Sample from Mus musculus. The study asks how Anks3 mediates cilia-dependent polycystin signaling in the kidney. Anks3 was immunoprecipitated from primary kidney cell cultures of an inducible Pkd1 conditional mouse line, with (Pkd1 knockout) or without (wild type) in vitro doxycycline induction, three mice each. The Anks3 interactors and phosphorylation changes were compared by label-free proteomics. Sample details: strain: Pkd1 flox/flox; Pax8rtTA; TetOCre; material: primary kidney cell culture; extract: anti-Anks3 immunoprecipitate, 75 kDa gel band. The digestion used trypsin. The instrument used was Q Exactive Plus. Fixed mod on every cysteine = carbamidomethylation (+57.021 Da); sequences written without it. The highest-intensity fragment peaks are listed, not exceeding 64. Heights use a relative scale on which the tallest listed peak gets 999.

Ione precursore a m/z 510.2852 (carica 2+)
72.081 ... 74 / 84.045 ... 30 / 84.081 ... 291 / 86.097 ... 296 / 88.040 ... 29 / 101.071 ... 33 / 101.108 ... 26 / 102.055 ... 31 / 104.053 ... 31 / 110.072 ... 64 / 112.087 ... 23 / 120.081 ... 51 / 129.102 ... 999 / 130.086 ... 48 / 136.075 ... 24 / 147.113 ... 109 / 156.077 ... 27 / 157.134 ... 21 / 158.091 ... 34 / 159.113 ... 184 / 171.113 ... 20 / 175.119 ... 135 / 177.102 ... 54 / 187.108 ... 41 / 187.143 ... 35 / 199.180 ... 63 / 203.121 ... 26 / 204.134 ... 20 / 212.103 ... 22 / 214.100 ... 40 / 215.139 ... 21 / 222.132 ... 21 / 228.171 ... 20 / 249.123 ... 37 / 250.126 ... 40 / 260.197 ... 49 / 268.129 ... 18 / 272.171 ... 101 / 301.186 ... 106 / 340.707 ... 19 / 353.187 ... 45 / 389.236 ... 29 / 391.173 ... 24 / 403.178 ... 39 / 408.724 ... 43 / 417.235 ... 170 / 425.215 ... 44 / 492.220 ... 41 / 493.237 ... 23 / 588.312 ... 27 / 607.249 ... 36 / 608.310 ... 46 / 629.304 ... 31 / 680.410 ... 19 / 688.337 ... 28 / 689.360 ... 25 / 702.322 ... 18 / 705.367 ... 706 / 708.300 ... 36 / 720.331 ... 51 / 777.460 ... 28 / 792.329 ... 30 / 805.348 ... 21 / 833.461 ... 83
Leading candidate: SVKPNFTAR
Probability: 98%
Alternative assignments: -
Modifications: none; Calculated mass: 1018.5560 Da; Precursor mass error: -0.1 ppm; Bond coverage: 4 of 8; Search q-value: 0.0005; Source protein: Nucleolar protein 11 (Nol11, Q8BJW5); Organism: Mus musculus; Observed mass: 1018.556 Da
Fragment annotation:
72.081 ... 74 [Imm-V] / 84.045 ... 30 [unassigned] / 84.081 ... 291 [Imm-K-17] / 86.097 ... 296 [unassigned] / 88.040 ... 29 [unassigned] / 101.071 ... 33 [unassigned] / 101.108 ... 26 [Imm-K] / 102.055 ... 31 [unassigned] / 104.053 ... 31 [unassigned] / 110.072 ... 64 [unassigned] / 112.087 ... 23 [Imm-R-17] / 120.081 ... 51 [Imm-F] / 129.102 ... 999 [unassigned] / 130.086 ... 48 [unassigned] / 136.075 ... 24 [unassigned] / 147.113 ... 109 [unassigned] / 156.077 ... 27 [unassigned] / 157.134 ... 21 [unassigned] / 158.091 ... 34 [y1-17] / 159.113 ... 184 [a2] / 171.113 ... 20 [unassigned] / 175.119 ... 135 [y1] / 177.102 ... 54 [unassigned] / 187.108 ... 41 [b2] / 187.143 ... 35 [unassigned] / 199.180 ... 63 [unassigned] / 203.121 ... 26 [unassigned] / 204.134 ... 20 [unassigned] / 212.103 ... 22 [unassigned] / 214.100 ... 40 [unassigned] / 215.139 ... 21 [unassigned] / 222.132 ... 21 [unassigned] / 228.171 ... 20 [unassigned] / 249.123 ... 37 [unassigned] / 250.126 ... 40 [unassigned] / 260.197 ... 49 [unassigned] / 268.129 ... 18 [unassigned] / 272.171 ... 101 [unassigned] / 301.186 ... 106 [unassigned] / 340.707 ... 19 [unassigned] / 353.187 ... 45 [y6^2] / 389.236 ... 29 [unassigned] / 391.173 ... 24 [unassigned] / 403.178 ... 39 [unassigned] / 408.724 ... 43 [y7-17^2] / 417.235 ... 170 [y7^2] / 425.215 ... 44 [unassigned] / 492.220 ... 41 [unassigned] / 493.237 ... 23 [unassigned] / 588.312 ... 27 [unassigned] / 607.249 ... 36 [unassigned] / 608.310 ... 46 [y5] / 629.304 ... 31 [unassigned] / 680.410 ... 19 [unassigned] / 688.337 ... 28 [y6-17] / 689.360 ... 25 [unassigned] / 702.322 ... 18 [unassigned] / 705.367 ... 706 [y6] / 708.300 ... 36 [unassigned] / 720.331 ... 51 [unassigned] / 777.460 ... 28 [unassigned] / 792.329 ... 30 [unassigned] / 805.348 ... 21 [unassigned] / 833.461 ... 83 [y7]